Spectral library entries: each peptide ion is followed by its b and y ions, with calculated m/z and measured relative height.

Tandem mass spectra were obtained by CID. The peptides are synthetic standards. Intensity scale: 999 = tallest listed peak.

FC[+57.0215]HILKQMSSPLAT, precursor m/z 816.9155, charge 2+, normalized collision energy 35
304.187 [1] (y3)
308.106 [5] (b2)
401.239 [94] (y4)
445.165 [47] (b3)
464.247 [2] (b7^2+)
481.752 [2] (y9^2+)
488.271 [32] (y5)
538.294 [8] (y10^2+)
558.249 [67] (b4)
573.283 [10] (b9^2+)
575.304 [14] (y6)
616.799 [23] (b10^2+)
663.366 [137] (y12^2+)
665.326 [43] (b11^2+)
671.333 [145] (b5)
706.344 [35] (y7)
721.868 [242] (b12^2+)
743.381 [81] (y13^2+)
757.386 [999] (b13^2+)
799.428 [257] (b6)
834.403 [16] (y8)
927.487 [30] (b7)
962.498 [76] (y9)
1058.527 [97] (b8)
1075.582 [93] (y10)
1145.559 [70] (b9)
1188.666 [27] (y11)
1232.591 [204] (b10)
1325.725 [19] (y12)
1329.644 [2] (b11)
1442.728 [6] (b12)
1485.755 [1] (y13)

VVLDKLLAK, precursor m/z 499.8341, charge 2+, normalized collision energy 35
147.113 [16] (y1)
199.144 [237] (b2)
218.150 [41] (y2)
278.179 [3] (b5^2+)
286.710 [7] (y5^2+)
312.228 [24] (b3)
331.234 [36] (y3)
344.224 [6] (y6^2+)
400.766 [771] (y7^2+)
427.255 [54] (b4)
444.318 [66] (y4)
450.300 [413] (y8^2+)
555.350 [20] (b5)
572.413 [151] (y5)
668.434 [32] (b6)
687.440 [275] (y6)
781.518 [56] (b7)
800.524 [999] (y7)
852.555 [73] (b8)
899.592 [31] (y8)

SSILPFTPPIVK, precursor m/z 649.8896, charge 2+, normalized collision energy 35
246.181 [13] (y2)
288.155 [214] (b3)
327.713 [1] (y6^2+)
359.265 [2] (y3)
401.239 [388] (b4)
401.247 [388] (y7^2+)
449.773 [275] (y8^2+)
456.318 [6] (y4)
498.292 [19] (b5)
506.315 [213] (y9^2+)
553.371 [167] (y5)
562.858 [25] (y10^2+)
606.374 [3] (y11^2+)
654.419 [31] (y6)
746.408 [95] (b7)
801.487 [48] (y7)
843.461 [2] (b8)
898.540 [999] (y8)
940.514 [2] (b9)
1011.624 [78] (y9)
1053.598 [31] (b10)
1124.708 [5] (y10)
1152.666 [49] (b11)

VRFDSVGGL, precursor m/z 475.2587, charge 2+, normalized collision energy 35
132.102 [1] (y1)
189.123 [219] (y2)
246.145 [382] (y3)
256.177 [86] (b2)
303.156 [1] (b5^2+)
345.213 [96] (y4)
381.201 [6] (b7^2+)
403.245 [17] (b3)
409.711 [225] (b8^2+)
425.725 [2] (y8^2+)
432.245 [62] (y5)
518.272 [90] (b4)
547.272 [7] (y6)
605.304 [103] (b5)
694.341 [129] (y7)
704.373 [999] (b6)
761.394 [473] (b7)
818.416 [495] (b8)
850.442 [4] (y8)

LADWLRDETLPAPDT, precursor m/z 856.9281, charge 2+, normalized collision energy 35
300.155 [2] (b3)
332.145 [228] (y3)
403.182 [10] (y4)
486.235 [4] (b4)
500.235 [481] (y5)
500.248 [481] (b8^2+)
599.319 [9] (b5)
607.314 [4] (b10^2+)
613.319 [70] (y6)
614.314 [13] (y11^2+)
655.841 [7] (b11^2+)
691.359 [17] (b12^2+)
707.354 [9] (y12^2+)
714.367 [11] (y7)
739.886 [9] (b13^2+)
755.420 [20] (b6)
764.868 [2] (y13^2+)
797.399 [43] (b14^2+)
800.386 [1] (y14^2+)
843.409 [4] (y8)
870.447 [8] (b7)
958.436 [8] (y9)
999.489 [26] (b8)
1100.537 [79] (b9)
1114.537 [23] (y10)
1213.621 [999] (b10)
1227.622 [6] (y11)
1310.674 [8] (b11)
1381.711 [254] (b12)
1413.701 [2] (y12)
1528.728 [1] (y13)
1593.791 [1] (b14)

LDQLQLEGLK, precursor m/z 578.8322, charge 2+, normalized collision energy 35
229.118 [180] (b2)
260.197 [42] (y2)
280.176 [16] (y5^2+)
317.218 [540] (y3)
344.205 [19] (y6^2+)
357.177 [491] (b3)
446.261 [501] (y4)
464.777 [663] (y8^2+)
470.261 [314] (b4)
522.290 [153] (y9^2+)
559.345 [782] (y5)
598.320 [208] (b5)
687.404 [999] (y6)
711.404 [210] (b6)
800.488 [789] (y7)
840.446 [331] (b7)
897.468 [69] (b8)
928.546 [460] (y8)
1010.552 [372] (b9)
1043.573 [154] (y9)

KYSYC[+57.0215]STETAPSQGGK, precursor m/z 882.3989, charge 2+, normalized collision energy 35
261.156 [34] (y3)
292.166 [37] (b2)
373.196 [4] (y8^2+)
379.198 [19] (b3)
389.214 [35] (y4)
437.717 [1] (y9^2+)
476.246 [69] (y5)
488.241 [1] (y10^2+)
510.211 [2] (b8^2+)
531.757 [2] (y11^2+)
542.261 [47] (b4)
573.299 [999] (y6)
596.253 [4] (b10^2+)
611.772 [11] (y12^2+)
644.336 [270] (y7)
688.295 [4] (b12^2+)
693.304 [18] (y13^2+)
702.292 [74] (b5)
745.384 [309] (y8)
752.325 [6] (b13^2+)
780.835 [9] (b14^2+)
789.324 [56] (b6)
809.346 [35] (b15^2+)
818.351 [143] (y15^2+)
874.427 [151] (y9)
890.371 [22] (b7)
975.474 [195] (y10)
1019.414 [208] (b8)
1062.506 [328] (y11)
1120.462 [172] (b9)
1191.499 [814] (b10)
1222.537 [286] (y12)
1288.551 [29] (b11)
1375.583 [48] (b12)
1385.600 [149] (y13)
1472.632 [314] (y14)
1503.642 [102] (b13)
1560.663 [34] (b14)
1617.685 [39] (b15)
1635.696 [162] (y15)

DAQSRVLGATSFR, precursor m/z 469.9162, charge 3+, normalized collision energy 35
175.119 [16] (y1)
187.071 [132] (b2)
205.113 [3] (y3^2+)
255.637 [39] (y4^2+)
279.635 [32] (b5^2+)
291.156 [38] (y5^2+)
315.130 [196] (b3)
319.666 [65] (y6^2+)
322.187 [106] (y2)
329.169 [226] (b6^2+)
385.711 [999] (b7^2+)
402.162 [344] (b4)
409.219 [267] (y3)
414.222 [203] (b8^2+)
425.743 [115] (y8^2+)
449.741 [356] (b9^2+)
500.265 [174] (b10^2+)
503.793 [49] (y9^2+)
510.267 [414] (y4)
543.781 [96] (b11^2+)
547.309 [599] (y10^2+)
558.263 [114] (b5)
581.304 [141] (y5)
611.339 [338] (y11^2+)
617.315 [21] (b12^2+)
638.326 [927] (y6)
657.331 [460] (b6)
751.410 [109] (y7)
770.416 [150] (b7)
827.437 [42] (b8)
850.478 [9] (y8)
898.474 [23] (b9)
999.522 [1] (b10)

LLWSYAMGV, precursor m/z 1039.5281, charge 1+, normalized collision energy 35
377.185 [21] (y4)
413.255 [27] (b3)
500.287 [25] (b4)
540.249 [74] (y5)
627.281 [109] (y6)
663.350 [106] (b5)
734.387 [640] (b6)
813.360 [206] (y7)
865.428 [999] (b7)
922.449 [576] (b8)
926.444 [8] (y8)

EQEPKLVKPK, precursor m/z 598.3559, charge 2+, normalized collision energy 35
244.166 [481] (y2)
258.108 [64] (b2)
292.710 [2] (y5^2+)
306.653 [5] (b5^2+)
356.758 [14] (y6^2+)
363.195 [1] (b6^2+)
372.261 [232] (y3)
387.151 [93] (b3)
405.284 [418] (y7^2+)
469.805 [27] (y8^2+)
471.329 [109] (y4)
476.777 [11] (b8^2+)
484.204 [8] (b4)
525.303 [616] (b9^2+)
533.835 [199] (y9^2+)
584.413 [171] (y5)
612.299 [10] (b5)
712.508 [37] (y6)
725.383 [58] (b6)
809.561 [999] (y7)
824.451 [263] (b7)
938.603 [201] (y8)
952.546 [372] (b8)
1049.599 [77] (b9)
1066.662 [3] (y9)

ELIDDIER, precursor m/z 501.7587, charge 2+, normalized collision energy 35
175.119 [167] (y1)
243.134 [96] (b2)
266.640 [1] (y4^2+)
304.162 [421] (y2)
356.218 [37] (b3)
380.695 [495] (y6^2+)
417.246 [200] (y3)
437.237 [8] (y7^2+)
471.245 [13] (b4)
532.273 [325] (y4)
586.272 [16] (b5)
647.299 [999] (y5)
699.356 [5] (b6)
760.384 [274] (y6)
828.399 [8] (b7)
873.468 [3] (y7)